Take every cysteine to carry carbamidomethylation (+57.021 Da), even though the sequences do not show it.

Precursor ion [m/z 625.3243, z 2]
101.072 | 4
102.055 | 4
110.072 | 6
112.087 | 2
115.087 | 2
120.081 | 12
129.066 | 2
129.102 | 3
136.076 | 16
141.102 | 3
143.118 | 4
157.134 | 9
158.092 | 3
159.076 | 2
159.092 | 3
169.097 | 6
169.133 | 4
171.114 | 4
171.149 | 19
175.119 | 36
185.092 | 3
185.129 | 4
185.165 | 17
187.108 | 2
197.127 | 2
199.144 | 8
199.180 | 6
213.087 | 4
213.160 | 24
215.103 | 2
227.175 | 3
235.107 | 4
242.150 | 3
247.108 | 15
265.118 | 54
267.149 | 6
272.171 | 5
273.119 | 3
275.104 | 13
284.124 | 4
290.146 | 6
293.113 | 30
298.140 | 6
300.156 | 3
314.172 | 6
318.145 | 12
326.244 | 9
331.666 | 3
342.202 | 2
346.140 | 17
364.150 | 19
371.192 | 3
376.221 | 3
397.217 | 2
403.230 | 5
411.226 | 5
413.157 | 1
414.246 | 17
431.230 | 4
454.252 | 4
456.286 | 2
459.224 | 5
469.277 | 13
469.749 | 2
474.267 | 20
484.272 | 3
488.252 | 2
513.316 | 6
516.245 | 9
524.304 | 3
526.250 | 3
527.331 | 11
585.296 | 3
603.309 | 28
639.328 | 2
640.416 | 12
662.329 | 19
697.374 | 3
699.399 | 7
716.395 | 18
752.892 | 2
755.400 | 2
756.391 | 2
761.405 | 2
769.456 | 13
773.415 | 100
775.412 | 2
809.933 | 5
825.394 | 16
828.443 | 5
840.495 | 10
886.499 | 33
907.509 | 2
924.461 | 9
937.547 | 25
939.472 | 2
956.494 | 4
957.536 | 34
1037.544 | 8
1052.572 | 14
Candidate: EYALGLEALDR
Confidence in the match: 0.99
Chemical formula: C55H88N14O19
Precursor error: -0.8 ppm
Matched intensity: 53%
Cleavages seen: 9 of 10
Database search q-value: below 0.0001
Source protein: Serine/threonine protein phosphatase (FRAAL0280, Q0RTY8)
Species: Frankia alni
Measured neutral mass: 1248.634 Da
Stretches of unproven order: E1-Y2
Matched peaks: 175.119 = y1+; 290.146 = y2+; 403.230 = y3+; 474.267 = y4+; 603.309 = y5+; 716.395 = y6+; 773.415 = y7+; 886.499 = y8+; 957.536 = y9+; 293.113 = b2+; 364.150 = b3+; 158.092 = y1-NH3+; 273.119 = y2-NH3+; 585.296 = y5-H2O+; 755.400 = y7-H2O+; 756.391 = y7-NH3+; 275.104 = b2-H2O+; 346.140 = b3-H2O+; 459.224 = b4-H2O+; 516.245 = b5-H2O+; 102.055 = a1+; 265.118 = a2+; 143.118 = LG-CO internal; 157.134 = AL-CO internal; 171.114 = LG internal; 185.129 = AL internal; 235.107 = YA internal; 242.150 = ALG internal; 300.156 = GLE internal; 314.172 = LEA internal; 371.192 = GLEA internal; 112.087 = R-NH3 immonium; 136.076 = Y immonium
Probable second peptide in the scan: LVLVYPMTTGR, charge 2, m/z 625.35; its peaks: 213.160 = b2+; 326.244 = b3+; 662.329 = y6+; 825.394 = y7+; 924.461 = y8+; 1037.544 = y9+

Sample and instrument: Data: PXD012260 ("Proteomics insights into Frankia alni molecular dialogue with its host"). The analysed material came from Frankia alni ACN14a. Conditions of this sample: strain: ACN14a. Cleavage enzyme: trypsin. Source instrument: Q Exactive.